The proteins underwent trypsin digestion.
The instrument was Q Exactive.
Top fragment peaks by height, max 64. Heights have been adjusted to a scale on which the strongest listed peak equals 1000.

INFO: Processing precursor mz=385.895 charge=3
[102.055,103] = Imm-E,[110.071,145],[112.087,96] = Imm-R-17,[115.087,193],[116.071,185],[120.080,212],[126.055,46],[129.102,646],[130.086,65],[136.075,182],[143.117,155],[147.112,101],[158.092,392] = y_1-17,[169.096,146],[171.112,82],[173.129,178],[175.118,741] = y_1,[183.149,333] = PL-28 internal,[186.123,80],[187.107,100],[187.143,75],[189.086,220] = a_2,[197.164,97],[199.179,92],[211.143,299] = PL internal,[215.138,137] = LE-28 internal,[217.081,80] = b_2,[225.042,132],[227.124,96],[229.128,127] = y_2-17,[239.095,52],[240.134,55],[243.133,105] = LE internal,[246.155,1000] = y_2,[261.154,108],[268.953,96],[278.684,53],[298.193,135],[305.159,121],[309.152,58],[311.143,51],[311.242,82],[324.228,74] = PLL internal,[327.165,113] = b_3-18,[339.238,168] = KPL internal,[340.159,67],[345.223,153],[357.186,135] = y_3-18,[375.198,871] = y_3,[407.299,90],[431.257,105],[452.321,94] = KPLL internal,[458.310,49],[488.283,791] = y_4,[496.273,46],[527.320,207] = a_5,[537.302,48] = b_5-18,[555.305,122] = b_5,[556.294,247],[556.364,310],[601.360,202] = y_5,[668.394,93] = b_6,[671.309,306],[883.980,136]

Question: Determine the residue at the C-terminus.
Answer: Arginine [R].

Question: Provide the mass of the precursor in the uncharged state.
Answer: Result 1154.663 Da; calc: (m/z − 1.00728) × 3.

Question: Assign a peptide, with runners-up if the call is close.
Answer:
* SEKPLLLEAR, secure

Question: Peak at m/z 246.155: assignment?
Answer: For m/z 246.155, the assignment is y_2: the last 2 residues (AR), charge 1+.